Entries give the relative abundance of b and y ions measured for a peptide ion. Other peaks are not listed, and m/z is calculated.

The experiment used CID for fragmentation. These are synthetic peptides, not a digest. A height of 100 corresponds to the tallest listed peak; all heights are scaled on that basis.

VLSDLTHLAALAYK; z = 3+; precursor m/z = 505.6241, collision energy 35
147.11   1 [y1]
213.16   6 [b2]
247.65   1 [y4++]
283.17   1 [y5++]
300.19   1 [b3]
310.18   1 [y2]
318.69   1 [y6++]
375.23   1 [y7++]
381.21   1 [y3]
383.71   1 [b7++]
415.22   1 [b4]
440.25   1 [b8++]
443.76   1 [y8++]
475.77   1 [b9++]
494.28   2 [y9++]
494.30   2 [y4]
511.29   1 [b10++]
528.30   1 [b5]
550.83   2 [y10++]
565.33   1 [y5]
567.83   1 [b11++]
603.35   1 [b12++]
608.34   3 [y11++]
629.35   1 [b6]
636.37   1 [y6]
651.86   100 [y12++]
684.88   1 [b13++]
708.40   10 [y13++]
749.46   1 [y7]
766.41   1 [b7]
879.49   1 [b8]
886.51   1 [y8]
950.53   1 [b9]
987.56   1 [y9]
1021.57   1 [b10]
1100.65   1 [y10]
1205.69   1 [b12]

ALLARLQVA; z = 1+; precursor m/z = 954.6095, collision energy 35
298.21   10 [b3]
317.18   1 [y3]
369.25   6 [b4]
430.27   1 [y4]
525.35   44 [b5]
586.37   3 [y5]
638.43   15 [b6]
657.40   12 [y6]
766.49   33 [b7]
770.49   6 [y7]
865.56   100 [b8]
883.57   74 [y8]

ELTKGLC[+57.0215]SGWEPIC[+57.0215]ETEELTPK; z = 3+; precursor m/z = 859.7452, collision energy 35
243.13   1 [b2]
244.17   3 [y2]
265.15   1 [b5++]
294.17   1 [y5++]
344.18   1 [b3]
345.21   13 [y3]
409.22   1 [y7++]
458.30   1 [y4]
472.28   1 [b4]
529.30   1 [b5]
553.76   6 [y9++]
566.78   1 [b10++]
587.34   3 [y5]
610.30   2 [y10++]
631.30   19 [b11++]
642.38   5 [b6]
658.82   100 [y11++]
679.82   5 [b12++]
716.38   6 [y6]
723.35   12 [y12++]
736.37   11 [b13++]
802.41   8 [b7]
816.38   8 [b14++]
816.38   8 [y13++]
817.43   13 [y7]
844.90   3 [y14++]
880.90   2 [b15++]
888.41   5 [y15++]
889.44   4 [b8]
931.43   4 [b16++]
946.47   12 [b9]
946.47   12 [y8]
968.43   5 [y16++]
995.95   1 [b17++]
1024.97   1 [y17++]
1053.48   5 [y18++]
1060.47   6 [b18++]
1106.50   22 [y9]
1117.01   37 [b19++]
1117.53   37 [y19++]
1132.55   11 [b10]
1167.54   34 [b20++]
1168.05   34 [y20++]
1216.06   2 [b21++]
1219.59   2 [y10]
1224.59   1 [y21++]
1261.59   45 [b11]
1316.64   38 [y11]
1358.64   1 [b12]
1445.68   4 [y12]
1471.72   3 [b13]
1631.76   1 [b14]
1631.76   1 [y13]
1775.82   1 [y15]

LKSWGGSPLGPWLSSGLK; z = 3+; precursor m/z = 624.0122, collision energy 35
202.63   1 [y4++]
242.19   2 [b2]
246.14   1 [y5++]
258.15   1 [b4++]
260.20   1 [y2]
286.66   1 [b5++]
315.17   1 [b6++]
317.22   2 [y3]
329.22   1 [b3]
358.69   1 [b7++]
395.73   4 [y7++]
404.25   6 [y4]
407.22   3 [b8++]
444.25   100 [y8++]
463.76   8 [b9++]
472.76   58 [y9++]
491.28   26 [y5]
492.27   20 [b10++]
515.30   3 [b4]
529.31   1 [y10++]
572.32   4 [b5]
577.83   35 [y11++]
604.37   23 [y6]
629.34   1 [b6]
633.84   3 [b12++]
649.86   3 [y13++]
678.37   6 [y14++]
690.38   9 [b13++]
716.37   12 [b7]
733.89   2 [b14++]
771.41   4 [y15++]
777.41   2 [b15++]
790.45   13 [y7]
805.92   3 [b16++]
813.43   3 [b8]
814.93   6 [y16++]
862.46   7 [b17++]
878.97   1 [y17++]
887.50   33 [y8]
926.51   35 [b9]
944.52   33 [y9]
983.53   36 [b10]
1057.60   3 [y10]
1080.58   1 [b11]
1154.66   1 [y11]
1241.69   1 [y12]
1266.66   1 [b12]
1298.71   1 [y13]
1466.78   1 [b14]

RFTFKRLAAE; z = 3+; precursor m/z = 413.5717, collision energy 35
148.06   19 [y1]
203.12   1 [b3++]
219.10   6 [y2]
280.16   1 [y5++]
290.13   1 [y3]
304.18   3 [b2]
340.70   5 [b5++]
344.21   3 [y6++]
403.22   1 [y4]
405.22   7 [b3]
417.75   1 [y7++]
418.75   6 [b6++]
468.27   1 [y8++]
475.29   8 [b7++]
510.81   33 [b8++]
541.80   3 [y9++]
546.33   100 [b9++]
552.29   7 [b4]
559.32   7 [y5]
680.39   1 [b5]
687.41   4 [y6]
834.48   1 [y7]
836.49   1 [b6]
935.53   1 [y8]
1082.60   1 [y9]

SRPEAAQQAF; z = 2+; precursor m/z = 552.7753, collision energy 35
166.09   3 [y1]
237.12   7 [y2]
244.14   5 [b2]
271.14   1 [b5++]
306.66   1 [b6++]
341.19   1 [b3]
365.18   4 [y3]
370.69   3 [b7++]
434.72   14 [b8++]
470.24   100 [b4]
493.24   4 [y4]
509.26   1 [y9++]
541.27   5 [b5]
564.28   1 [y5]
612.31   5 [b6]
635.31   1 [y6]
740.37   10 [b7]
764.36   1 [y7]
861.41   10 [y8]
868.43   13 [b8]
939.46   6 [b9]

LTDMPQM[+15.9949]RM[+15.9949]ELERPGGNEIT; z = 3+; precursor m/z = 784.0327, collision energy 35
233.15   1 [y2]
330.17   2 [b3]
362.19   1 [y3]
422.22   1 [y8++]
461.21   2 [b4]
476.24   1 [y4]
495.23   1 [b8++]
533.26   1 [y5]
543.28   1 [y10++]
558.26   1 [b5]
568.75   1 [b9++]
590.28   1 [y6]
633.27   2 [b10++]
681.32   2 [y12++]
686.32   3 [b6]
687.33   5 [y7]
689.81   3 [b11++]
754.33   5 [b12++]
759.37   1 [y13++]
832.38   9 [b13++]
832.89   9 [y14++]
833.35   5 [b7]
843.43   2 [y8]
896.92   1 [y15++]
909.42   1 [b15++]
937.93   2 [b16++]
945.45   22 [y16++]
972.47   3 [y9]
989.45   1 [b8]
994.95   3 [b17++]
1010.97   6 [y17++]
1059.47   100 [b18++]
1068.48   16 [y18++]
1085.56   2 [y10]
1116.02   24 [b19++]
1119.00   2 [y19++]
1136.49   1 [b9]
1214.60   1 [y11]
1265.53   1 [b10]
1361.64   1 [y12]
1378.62   1 [b11]
1507.66   1 [b12]

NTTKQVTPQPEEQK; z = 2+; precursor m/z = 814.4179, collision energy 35
275.17   4 [y2]
317.15   3 [b3]
387.21   1 [b7++]
404.21   4 [y3]
428.21   1 [y7++]
445.24   3 [b4]
528.27   1 [y9++]
533.26   2 [y4]
573.30   14 [b5]
592.30   1 [y10++]
630.31   65 [y5]
656.35   17 [y11++]
672.37   32 [b6]
677.34   1 [b12++]
706.87   20 [y12++]
741.37   6 [b13++]
757.40   8 [y13++]
758.37   2 [y6]
773.42   37 [b7]
855.42   100 [y7]
870.47   1 [b8]
956.47   89 [y8]
998.53   33 [b9]
1055.54   40 [y9]
1095.58   1 [b10]
1183.60   34 [y10]
1224.62   8 [b11]
1311.69   7 [y11]
1353.66   15 [b12]
1412.74   3 [y12]
1481.72   3 [b13]

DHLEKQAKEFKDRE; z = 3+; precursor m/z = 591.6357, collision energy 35
210.10   1 [y3++]
248.11   1 [b4++]
253.09   25 [b2]
274.15   1 [y4++]
304.16   13 [y2]
312.16   1 [b5++]
347.68   13 [y5++]
366.18   11 [b3]
376.19   1 [b6++]
411.71   1 [b7++]
412.20   3 [y6++]
419.19   9 [y3]
475.76   13 [b8++]
476.25   13 [y7++]
495.22   7 [b4]
511.77   5 [y8++]
540.28   8 [b9++]
547.28   18 [y4]
575.80   8 [y9++]
613.81   2 [b10++]
623.31   2 [b5]
639.84   29 [y10++]
677.86   4 [b11++]
694.35   20 [y5]
704.36   26 [y11++]
735.37   8 [b12++]
751.37   1 [b6]
760.91   100 [y12++]
822.41   5 [b7]
823.39   21 [y6]
829.44   1 [y13++]
950.51   1 [b8]
951.49   3 [y7]
1022.53   2 [y8]
1079.55   1 [b9]
1150.59   1 [y9]
1226.62   1 [b10]
1278.68   1 [y10]

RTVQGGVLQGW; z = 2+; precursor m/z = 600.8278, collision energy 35
205.10   14 [y1]
258.16   2 [b2]
262.12   45 [y2]
271.66   1 [b5++]
300.17   1 [b6++]
349.70   1 [b7++]
357.22   11 [b3]
390.18   24 [y3]
406.24   6 [b8++]
470.27   9 [b9++]
485.28   29 [b4]
498.78   25 [b10++]
503.26   43 [y4]
542.30   7 [b5]
659.35   3 [y6]
698.39   69 [b7]
716.37   16 [y7]
811.48   67 [b8]
844.43   11 [y8]
939.54   100 [b9]
943.50   2 [y9]
996.56   23 [b10]
1044.55   1 [y10]